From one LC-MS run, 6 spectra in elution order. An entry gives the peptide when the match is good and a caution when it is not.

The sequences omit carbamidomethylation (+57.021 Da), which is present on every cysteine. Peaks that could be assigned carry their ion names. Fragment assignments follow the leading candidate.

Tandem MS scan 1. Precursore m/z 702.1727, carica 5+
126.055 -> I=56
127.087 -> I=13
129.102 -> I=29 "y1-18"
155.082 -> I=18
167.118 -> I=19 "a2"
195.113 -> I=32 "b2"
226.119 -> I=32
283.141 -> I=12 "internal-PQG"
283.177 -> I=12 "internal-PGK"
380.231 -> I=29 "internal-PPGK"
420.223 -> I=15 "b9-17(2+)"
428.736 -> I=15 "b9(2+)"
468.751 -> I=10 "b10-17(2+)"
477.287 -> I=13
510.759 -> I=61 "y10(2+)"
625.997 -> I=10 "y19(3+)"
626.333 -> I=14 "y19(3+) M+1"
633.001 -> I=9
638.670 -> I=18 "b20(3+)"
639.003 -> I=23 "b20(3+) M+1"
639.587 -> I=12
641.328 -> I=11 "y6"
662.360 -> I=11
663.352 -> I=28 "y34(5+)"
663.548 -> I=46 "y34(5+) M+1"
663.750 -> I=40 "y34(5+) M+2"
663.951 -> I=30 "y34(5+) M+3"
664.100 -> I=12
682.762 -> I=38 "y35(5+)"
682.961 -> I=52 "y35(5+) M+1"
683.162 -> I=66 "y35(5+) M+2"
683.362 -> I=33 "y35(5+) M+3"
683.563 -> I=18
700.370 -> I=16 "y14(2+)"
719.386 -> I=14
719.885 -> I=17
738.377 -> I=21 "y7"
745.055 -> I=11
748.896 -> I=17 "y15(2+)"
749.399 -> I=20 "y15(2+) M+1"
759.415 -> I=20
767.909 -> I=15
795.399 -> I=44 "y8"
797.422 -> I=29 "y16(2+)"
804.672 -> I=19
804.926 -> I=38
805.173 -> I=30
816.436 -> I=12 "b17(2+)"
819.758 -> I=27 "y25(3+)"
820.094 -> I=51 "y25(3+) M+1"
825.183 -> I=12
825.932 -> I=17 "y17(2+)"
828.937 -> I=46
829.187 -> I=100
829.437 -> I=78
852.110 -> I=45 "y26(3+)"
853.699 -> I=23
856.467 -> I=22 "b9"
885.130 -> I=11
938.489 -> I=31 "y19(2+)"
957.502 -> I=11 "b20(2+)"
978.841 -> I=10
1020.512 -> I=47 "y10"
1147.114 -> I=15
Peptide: PPPPGKPQGPPPQGGNKPQGPPPPGKPQGPPPQGDK
How sure: good, 90%
Modifications: none; Error: +1.5 ppm; Bonds covered: 14 of 35; Observed mass: 3505.827 Da

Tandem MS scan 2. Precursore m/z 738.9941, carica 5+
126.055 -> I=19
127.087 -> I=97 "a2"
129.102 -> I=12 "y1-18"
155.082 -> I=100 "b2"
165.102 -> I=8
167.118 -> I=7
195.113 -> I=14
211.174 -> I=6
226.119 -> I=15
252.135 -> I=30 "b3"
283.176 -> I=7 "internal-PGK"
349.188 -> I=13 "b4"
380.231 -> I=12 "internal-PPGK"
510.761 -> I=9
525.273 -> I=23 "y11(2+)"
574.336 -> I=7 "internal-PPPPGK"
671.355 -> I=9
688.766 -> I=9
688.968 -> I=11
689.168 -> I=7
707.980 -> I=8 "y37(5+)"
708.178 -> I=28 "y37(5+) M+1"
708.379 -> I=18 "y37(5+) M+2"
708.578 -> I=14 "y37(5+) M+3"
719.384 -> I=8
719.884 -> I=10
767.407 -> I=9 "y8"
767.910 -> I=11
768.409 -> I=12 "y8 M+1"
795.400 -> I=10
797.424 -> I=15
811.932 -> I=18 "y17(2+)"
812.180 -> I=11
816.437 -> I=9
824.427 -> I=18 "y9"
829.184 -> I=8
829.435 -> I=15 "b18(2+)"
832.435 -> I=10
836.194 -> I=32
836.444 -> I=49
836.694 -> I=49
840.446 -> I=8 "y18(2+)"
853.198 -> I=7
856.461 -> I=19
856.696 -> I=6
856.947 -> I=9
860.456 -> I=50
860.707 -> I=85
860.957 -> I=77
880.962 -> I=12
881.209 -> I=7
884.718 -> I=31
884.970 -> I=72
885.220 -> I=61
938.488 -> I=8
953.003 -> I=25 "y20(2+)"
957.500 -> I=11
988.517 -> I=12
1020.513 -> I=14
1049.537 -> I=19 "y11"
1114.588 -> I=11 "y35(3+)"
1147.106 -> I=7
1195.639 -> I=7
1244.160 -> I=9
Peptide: GPPPPPGKPQGPPPQGGNKPQGPPPPGKPQGPPPQGGSK with an M+1 precursor
How sure: good, 90%
Modifications: none; Bonds covered: 10 of 38; Observed mass: 3689.934 Da (M+1 peak)

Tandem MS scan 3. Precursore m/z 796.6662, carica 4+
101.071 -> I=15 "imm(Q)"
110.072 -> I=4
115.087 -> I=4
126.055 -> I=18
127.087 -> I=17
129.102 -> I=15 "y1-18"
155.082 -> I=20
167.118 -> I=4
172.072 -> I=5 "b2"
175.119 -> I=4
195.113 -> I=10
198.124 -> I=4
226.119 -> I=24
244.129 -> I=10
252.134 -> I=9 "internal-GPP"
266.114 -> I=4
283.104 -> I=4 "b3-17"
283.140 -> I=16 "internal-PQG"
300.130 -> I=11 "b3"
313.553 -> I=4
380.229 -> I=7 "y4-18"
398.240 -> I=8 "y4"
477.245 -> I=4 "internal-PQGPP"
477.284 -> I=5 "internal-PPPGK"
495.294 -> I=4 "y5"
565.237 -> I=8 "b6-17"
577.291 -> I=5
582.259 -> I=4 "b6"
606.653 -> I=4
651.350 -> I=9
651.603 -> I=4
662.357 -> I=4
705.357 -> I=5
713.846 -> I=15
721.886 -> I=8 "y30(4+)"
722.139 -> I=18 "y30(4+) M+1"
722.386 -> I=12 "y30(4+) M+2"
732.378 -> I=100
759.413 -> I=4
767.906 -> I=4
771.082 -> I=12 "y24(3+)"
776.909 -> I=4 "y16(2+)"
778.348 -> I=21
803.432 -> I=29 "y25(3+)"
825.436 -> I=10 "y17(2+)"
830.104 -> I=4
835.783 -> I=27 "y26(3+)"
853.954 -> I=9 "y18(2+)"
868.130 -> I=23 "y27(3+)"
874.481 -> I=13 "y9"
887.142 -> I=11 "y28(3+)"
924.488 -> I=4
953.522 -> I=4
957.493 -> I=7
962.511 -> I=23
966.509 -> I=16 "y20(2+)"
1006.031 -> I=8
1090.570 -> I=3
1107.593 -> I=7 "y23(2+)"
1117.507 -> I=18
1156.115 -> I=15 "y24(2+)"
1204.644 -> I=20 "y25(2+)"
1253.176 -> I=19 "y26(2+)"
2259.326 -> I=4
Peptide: GNQPQGPPPPPGKPQGPPPQGGNKPQGPPPPGK
How sure: good, 90%
Modifications: none; Error: -0.5 ppm; Bonds covered: 15 of 32; Observed mass: 3182.636 Da

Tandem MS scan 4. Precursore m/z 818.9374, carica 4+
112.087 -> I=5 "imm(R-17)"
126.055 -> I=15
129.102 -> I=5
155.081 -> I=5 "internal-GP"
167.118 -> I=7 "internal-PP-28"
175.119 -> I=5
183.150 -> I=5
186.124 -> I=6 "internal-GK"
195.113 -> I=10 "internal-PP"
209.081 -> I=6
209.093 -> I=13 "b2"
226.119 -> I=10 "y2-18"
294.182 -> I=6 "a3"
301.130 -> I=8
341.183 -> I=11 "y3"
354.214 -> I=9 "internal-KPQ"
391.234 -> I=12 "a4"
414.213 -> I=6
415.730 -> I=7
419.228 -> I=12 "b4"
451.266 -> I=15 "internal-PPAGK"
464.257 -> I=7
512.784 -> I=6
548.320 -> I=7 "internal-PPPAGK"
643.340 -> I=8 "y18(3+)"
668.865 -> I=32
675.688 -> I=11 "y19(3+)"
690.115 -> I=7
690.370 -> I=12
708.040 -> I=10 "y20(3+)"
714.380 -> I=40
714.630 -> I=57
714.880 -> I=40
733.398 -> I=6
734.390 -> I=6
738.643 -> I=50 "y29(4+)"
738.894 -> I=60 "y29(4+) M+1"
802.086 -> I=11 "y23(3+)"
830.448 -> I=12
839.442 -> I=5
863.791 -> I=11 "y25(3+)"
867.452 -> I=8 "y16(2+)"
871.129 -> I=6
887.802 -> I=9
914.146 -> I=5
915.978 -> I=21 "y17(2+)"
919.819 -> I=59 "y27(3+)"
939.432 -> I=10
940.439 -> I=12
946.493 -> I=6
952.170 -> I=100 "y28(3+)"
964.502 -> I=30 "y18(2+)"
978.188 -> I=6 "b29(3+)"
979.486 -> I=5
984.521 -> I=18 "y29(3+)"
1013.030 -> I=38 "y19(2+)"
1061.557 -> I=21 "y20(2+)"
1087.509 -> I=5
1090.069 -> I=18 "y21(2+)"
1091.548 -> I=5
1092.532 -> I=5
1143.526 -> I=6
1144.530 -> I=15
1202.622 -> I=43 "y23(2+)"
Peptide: (-17.03)-QPLPPPAGKPQGPPPPPQGGRPHRPPQGQPPQ
How sure: good, 90%
Modifications: cyclisation to pyroglutamate on the N-terminus; Error: +2.7 ppm; Bonds covered: 13 of 31; Observed mass: 3271.720 Da

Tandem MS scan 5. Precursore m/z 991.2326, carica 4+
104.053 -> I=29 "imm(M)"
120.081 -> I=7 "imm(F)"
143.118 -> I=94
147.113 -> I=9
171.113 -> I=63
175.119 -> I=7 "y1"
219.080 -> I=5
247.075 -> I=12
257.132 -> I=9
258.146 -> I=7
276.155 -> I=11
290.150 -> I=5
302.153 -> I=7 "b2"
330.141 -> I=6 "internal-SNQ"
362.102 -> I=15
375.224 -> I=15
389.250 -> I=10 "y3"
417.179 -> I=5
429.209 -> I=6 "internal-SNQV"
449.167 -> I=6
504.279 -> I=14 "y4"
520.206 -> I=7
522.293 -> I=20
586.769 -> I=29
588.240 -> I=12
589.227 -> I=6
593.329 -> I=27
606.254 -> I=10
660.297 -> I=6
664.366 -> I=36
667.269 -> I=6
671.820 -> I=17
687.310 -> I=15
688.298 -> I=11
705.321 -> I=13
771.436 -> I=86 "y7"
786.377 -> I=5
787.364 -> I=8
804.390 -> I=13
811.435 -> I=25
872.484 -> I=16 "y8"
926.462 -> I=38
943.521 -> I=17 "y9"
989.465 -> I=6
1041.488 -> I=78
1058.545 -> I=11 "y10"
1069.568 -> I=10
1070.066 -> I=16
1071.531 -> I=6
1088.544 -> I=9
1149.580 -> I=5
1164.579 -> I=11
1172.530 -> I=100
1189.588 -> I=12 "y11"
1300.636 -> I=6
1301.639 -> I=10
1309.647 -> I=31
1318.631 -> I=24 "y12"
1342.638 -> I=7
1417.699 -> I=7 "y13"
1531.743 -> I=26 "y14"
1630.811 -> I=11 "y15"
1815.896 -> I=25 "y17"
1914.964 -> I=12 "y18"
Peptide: (+42.01)-MKKNHEEEM(+15.99)KEFSNQVVGQVNVEMDATPGIDLTR
How sure: fair, 70%
Could also be: (+42.01)-M(+15.99)KKNHEEEMKEFSNQVVGQVNVEMDATPGIDLTR, speculative, 15%
Observed mass: 3960.901 Da

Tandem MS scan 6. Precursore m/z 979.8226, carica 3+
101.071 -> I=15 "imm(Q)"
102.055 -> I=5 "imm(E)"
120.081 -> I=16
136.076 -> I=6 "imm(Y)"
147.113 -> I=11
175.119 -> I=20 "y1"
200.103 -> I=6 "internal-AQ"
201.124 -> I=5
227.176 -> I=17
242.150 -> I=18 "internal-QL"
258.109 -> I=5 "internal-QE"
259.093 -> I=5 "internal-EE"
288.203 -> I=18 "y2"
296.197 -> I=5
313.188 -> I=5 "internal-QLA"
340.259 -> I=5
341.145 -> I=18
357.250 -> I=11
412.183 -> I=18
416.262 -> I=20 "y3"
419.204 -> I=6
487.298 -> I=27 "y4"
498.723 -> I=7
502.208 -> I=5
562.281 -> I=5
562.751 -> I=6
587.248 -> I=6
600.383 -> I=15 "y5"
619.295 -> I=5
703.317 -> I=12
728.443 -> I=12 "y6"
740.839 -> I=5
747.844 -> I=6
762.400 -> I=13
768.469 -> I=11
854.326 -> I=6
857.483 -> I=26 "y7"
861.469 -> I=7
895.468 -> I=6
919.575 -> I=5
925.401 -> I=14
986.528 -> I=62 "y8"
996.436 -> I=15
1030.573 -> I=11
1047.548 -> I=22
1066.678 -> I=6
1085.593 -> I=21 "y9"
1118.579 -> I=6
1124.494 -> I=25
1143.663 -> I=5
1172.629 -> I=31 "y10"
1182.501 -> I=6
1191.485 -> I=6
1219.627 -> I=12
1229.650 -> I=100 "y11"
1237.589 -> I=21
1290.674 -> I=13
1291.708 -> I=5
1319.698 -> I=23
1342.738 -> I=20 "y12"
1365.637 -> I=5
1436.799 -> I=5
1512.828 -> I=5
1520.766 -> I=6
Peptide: (+43.01)-RYCMQLAQIQEMIGSVEEQLAQLR
How sure: firm, 99%
Modifications: carbamylation on the N-terminus; Error: +5.2 ppm; Bonds covered: 12 of 23; Observed mass: 2936.446 Da

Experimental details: The sample was taken from Homo sapiens. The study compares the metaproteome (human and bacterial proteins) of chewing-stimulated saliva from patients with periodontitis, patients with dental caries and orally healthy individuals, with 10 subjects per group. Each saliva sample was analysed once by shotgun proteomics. Sample details: material: stimulated saliva; extract: LysC and trypsin digest; method: nano-LC C18 reversed phase, Q Exactive HF, top12 DDA HCD. MS/MS fragmentation: HCD.